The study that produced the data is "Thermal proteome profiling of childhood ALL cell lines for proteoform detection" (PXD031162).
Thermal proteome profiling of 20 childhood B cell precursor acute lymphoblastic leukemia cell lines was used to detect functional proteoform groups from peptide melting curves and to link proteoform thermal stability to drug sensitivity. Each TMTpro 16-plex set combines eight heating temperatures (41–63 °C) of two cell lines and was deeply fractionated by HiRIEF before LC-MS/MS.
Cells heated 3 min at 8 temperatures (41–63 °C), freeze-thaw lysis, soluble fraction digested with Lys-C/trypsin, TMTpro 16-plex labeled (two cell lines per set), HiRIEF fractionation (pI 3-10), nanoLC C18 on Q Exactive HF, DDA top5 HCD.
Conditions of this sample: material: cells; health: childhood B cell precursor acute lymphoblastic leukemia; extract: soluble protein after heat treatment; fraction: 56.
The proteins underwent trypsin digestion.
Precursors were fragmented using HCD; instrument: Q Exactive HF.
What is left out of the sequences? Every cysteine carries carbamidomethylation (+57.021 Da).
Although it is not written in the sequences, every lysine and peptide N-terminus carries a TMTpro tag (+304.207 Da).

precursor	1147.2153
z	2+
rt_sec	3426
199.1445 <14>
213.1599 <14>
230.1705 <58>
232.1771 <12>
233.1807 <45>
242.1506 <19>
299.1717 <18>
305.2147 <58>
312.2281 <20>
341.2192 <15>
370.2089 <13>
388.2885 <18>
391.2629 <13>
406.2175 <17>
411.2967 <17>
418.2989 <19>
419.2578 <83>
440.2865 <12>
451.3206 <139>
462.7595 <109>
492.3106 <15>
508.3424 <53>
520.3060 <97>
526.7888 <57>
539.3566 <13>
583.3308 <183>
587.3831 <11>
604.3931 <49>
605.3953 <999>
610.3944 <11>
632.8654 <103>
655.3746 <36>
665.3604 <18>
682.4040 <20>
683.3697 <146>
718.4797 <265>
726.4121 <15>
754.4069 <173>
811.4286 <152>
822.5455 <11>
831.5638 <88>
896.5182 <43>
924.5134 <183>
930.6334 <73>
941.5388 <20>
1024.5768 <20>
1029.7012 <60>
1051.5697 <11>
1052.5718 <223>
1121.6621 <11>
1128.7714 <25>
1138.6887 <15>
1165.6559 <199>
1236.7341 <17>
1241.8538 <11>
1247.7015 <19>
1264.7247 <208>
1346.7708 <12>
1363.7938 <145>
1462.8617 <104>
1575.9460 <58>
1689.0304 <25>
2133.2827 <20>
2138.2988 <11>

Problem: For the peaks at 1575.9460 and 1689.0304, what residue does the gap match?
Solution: The step is 113.0844; leucine or isoleucine (L/I) has residue mass 113.0841 and matches it.

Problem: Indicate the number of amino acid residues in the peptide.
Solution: 16 residues in total.

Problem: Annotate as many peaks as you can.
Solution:
605.3953  y3
718.4797  y4
1052.5718  b7
1264.7247  b9
1165.6559  b8
924.5134  b6
754.4069  b4
811.4286  b5
683.3697  b3
1363.7938  b10
451.3206  y1
1462.8617  b11
520.3060  b2
831.5638  y5
419.2578  b1
930.6334  y6
1029.7012  y7
1575.9460  b12
305.2147  whole tag
508.3424  y2
896.5182  a6
655.3746  a3
1689.0304  b13
1128.7714  y8
312.2281  int. LVV
1024.5768  a7
242.1506  int. LQ
1247.7015  b9-NH3
665.3604  b3-H2O
299.1717  int. GLQ
1236.7341  a9
411.2967  int. LVVV
341.2192  int. QLV
726.4121  a4
492.3106  a2
199.1445  int. VV
213.1599  int. LV
370.2089  int. AGLQ
391.2629  a1
440.2865  int. QLVV
1346.7708  b10-NH3
587.3831  y3-H2O
1241.8538  y9

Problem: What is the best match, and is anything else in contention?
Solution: NTYAGLQLVVVILPGK [firm]